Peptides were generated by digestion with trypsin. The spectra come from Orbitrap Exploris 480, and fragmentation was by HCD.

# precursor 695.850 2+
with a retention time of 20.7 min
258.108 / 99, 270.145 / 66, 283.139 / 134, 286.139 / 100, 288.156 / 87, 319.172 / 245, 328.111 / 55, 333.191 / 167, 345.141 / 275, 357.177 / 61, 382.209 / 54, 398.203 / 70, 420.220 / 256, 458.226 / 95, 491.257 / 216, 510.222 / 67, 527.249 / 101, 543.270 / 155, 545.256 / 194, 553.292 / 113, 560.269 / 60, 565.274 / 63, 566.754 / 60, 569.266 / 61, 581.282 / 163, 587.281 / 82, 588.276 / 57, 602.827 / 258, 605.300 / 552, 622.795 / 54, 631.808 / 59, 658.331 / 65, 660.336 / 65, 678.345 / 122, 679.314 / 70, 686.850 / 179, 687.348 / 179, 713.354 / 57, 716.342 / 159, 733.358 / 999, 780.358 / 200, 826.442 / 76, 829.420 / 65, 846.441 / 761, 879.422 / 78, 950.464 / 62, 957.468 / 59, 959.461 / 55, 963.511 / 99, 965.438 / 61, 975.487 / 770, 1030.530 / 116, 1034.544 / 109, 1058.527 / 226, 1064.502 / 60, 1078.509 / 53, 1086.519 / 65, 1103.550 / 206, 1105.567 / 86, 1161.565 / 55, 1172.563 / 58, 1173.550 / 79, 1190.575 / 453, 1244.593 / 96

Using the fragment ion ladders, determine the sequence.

The neutral mass calculated from the precursor m/z 695.850 and charge 2+ is 1389.685 Da.

y-ion ladder, read starting at the C-terminus, from H2O plus a proton (19.018):
y? 319.172: +300.154 = a gap (residues unknown)
y? 420.220: +101.048 = T
y? 491.257: +71.037 = A
y? 605.300: +114.043 = N
y? 733.358: +128.058 = Q
y? 846.441: +113.083 = L/I
y? 975.487: +129.046 = E
y? 1103.550: +128.063 = Q
y? 1190.575: +87.025 = S
MH+ exceeds the last y ion by 200.12, corresponding to a gap that may be L/I + S, or T + V (this step gives no order)

b ions read from the N-terminal end; the starting point is a proton (1.007):
b? 288.156: +287.149 = a gap that may be M + R (this step gives no order)
b? 545.256: +257.100 = a gap that may be A + W, or C(+57.02) + P, or E + Q (this step gives no order)

These steps get as far as (200.12 Da)SQELQNAT(300.154 Da), leaving the gaps open. L is written for L/I.

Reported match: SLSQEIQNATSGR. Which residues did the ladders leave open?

The gap of 200.12 is SL, calculated 200.116.
The gap of 300.154 is SGR, calculated 300.155.
The peptide's calculated mass is 1389.685 Da.

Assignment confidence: very high, 99%
Ion assignments: 258.108: int QE | 270.145: b3-H2O | 288.156: b3 | 319.172: y3 | 345.141: int SQE | 398.203: b4-H2O | 420.220: y4 | 458.226: int LSQE | 491.257: y5 | 527.249: b5-H2O | 543.270: y10-H2O^2+ | 545.256: b5 | 588.276: y6-NH3 | 605.300: y6 | 686.850: precursor-H2O^2+ | 687.348: precursor-H2O^2+ isotope | 733.358: y7 | 829.420: y8-NH3 | 846.441: y8 | 957.468: y9-H2O | 975.487: y9 | 1086.519: y10-NH3 | 1103.550: y10 | 1172.563: y11-H2O | 1173.550: y11-NH3 | 1190.575: y11
Probable co-eluting peptide: DLPNAVTVEEM(+15.99)R [z=2] - 780.358: y6 | 879.422: y7 | 950.464: y8 | 1064.502: y9